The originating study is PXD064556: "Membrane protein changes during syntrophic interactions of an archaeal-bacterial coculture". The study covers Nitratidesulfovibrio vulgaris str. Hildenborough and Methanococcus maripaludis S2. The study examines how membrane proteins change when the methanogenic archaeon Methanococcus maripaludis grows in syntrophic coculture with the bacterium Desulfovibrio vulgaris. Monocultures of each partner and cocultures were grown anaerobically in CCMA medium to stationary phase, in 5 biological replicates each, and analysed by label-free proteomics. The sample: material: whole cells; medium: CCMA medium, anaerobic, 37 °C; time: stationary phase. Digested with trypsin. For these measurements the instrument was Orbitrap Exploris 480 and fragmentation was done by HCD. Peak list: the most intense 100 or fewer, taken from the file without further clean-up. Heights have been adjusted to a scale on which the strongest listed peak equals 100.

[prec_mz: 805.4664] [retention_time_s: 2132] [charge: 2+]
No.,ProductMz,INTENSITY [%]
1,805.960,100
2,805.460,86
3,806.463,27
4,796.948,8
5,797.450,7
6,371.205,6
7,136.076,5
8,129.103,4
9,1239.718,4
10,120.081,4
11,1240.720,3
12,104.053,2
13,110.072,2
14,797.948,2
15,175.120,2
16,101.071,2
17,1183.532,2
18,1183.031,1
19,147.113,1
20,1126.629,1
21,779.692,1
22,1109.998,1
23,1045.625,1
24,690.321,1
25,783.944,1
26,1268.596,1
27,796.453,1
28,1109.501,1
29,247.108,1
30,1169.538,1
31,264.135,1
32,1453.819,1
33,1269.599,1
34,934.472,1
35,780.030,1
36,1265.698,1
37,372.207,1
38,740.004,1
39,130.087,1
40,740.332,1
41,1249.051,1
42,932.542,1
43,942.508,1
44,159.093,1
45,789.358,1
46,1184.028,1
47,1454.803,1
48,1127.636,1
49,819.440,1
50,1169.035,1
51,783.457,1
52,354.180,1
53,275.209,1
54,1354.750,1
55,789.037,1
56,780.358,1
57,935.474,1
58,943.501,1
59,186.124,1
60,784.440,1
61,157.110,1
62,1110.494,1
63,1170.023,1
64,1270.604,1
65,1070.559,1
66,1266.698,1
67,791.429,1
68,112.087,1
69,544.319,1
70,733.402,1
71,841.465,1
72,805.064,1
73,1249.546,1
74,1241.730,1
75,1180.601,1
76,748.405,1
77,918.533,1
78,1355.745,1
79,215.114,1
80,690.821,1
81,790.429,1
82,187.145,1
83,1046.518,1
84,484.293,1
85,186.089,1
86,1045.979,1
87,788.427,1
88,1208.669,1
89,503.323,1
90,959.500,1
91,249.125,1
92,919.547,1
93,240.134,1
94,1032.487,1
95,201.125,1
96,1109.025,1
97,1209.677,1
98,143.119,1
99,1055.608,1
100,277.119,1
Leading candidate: RVDIALTYIYGIGR
Confidence: 0.99
Mods: none | Precursor mass error: +12.1 ppm | Share of listed intensity explained: 81% | Taxon: Nitratidesulfovibrio vulgaris | Measured neutral mass: 1608.918 Da | Order taken from the database: Y8-Y10, I12-G13
Peak annotations: 112.087 -> Imm-R-NH3 | 136.076 -> Imm-Y | 157.110 -> y1-H2O | 175.120 -> y1 | 215.114 -> y2-NH3 | 354.180 -> b3-NH3 | 371.205 -> b3 | 372.207 -> b3 M+1 | 484.293 -> b4 | 796.453 -> prec-H2O++ | 796.948 -> prec-NH3++ | 797.450 -> prec-NH3++ M+1 | 797.948 -> prec-NH3++ M+2 | 805.460 -> prec++ | 805.960 -> prec++ M+1 | 806.463 -> prec++ M+2 | 841.465 -> y7 | 942.508 -> y8 | 1055.608 -> y9 | 1126.629 -> y10 | 1127.636 -> y10 M+1 | 1208.669 -> b10 | 1209.677 -> b10 M+1 | 1239.718 -> y11 | 1240.720 -> y11 M+1 | 1241.730 -> y11 M+2 | 1265.698 -> b11 | 1266.698 -> b11 M+1 | 1354.750 -> y12 | 1355.745 -> y12 M+1 | 1453.819 -> y13